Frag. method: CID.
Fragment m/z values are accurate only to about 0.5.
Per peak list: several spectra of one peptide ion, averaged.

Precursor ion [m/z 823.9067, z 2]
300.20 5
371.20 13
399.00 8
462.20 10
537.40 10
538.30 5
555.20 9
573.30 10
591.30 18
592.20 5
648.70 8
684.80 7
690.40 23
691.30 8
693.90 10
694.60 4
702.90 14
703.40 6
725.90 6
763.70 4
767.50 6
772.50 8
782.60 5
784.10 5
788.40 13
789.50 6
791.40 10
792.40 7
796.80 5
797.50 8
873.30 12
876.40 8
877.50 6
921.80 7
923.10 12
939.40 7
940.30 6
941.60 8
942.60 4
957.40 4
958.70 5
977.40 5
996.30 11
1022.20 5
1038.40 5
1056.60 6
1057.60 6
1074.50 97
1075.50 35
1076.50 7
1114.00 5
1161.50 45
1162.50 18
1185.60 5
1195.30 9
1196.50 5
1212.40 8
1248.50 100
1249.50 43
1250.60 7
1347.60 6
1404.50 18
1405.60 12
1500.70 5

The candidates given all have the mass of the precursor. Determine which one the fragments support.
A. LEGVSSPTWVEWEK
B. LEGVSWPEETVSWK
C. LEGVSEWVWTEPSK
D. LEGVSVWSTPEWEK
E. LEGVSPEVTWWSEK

A. b and y ions that find a matching peak: 20 for A, 9 for B, 9 for C, 15 for D and 9 for E.

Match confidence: confident
Peaks accounted for: y3 = 462.20; y4 = 591.30; y5 = 690.40; y6 = 876.40; y7 = 977.40; y8 = 1074.50; y9 = 1161.50; y10 = 1248.50; y11 = 1347.60; y12++ = 702.90; y13++ = 767.50; b3 = 300.20; b4 = 399.00; b6 = 573.30; b9 = 957.40; b10 = 1056.60; b11 = 1185.60; b13 = 1500.70; y12-H2O++ = 693.90; b6-H2O = 555.20; b9-H2O = 939.40; b10-H2O = 1038.40; a4 = 371.20; y4 13C = 592.20; y5 13C = 691.30; y8 13C = 1075.50; y9 13C = 1162.50; y10 13C = 1249.50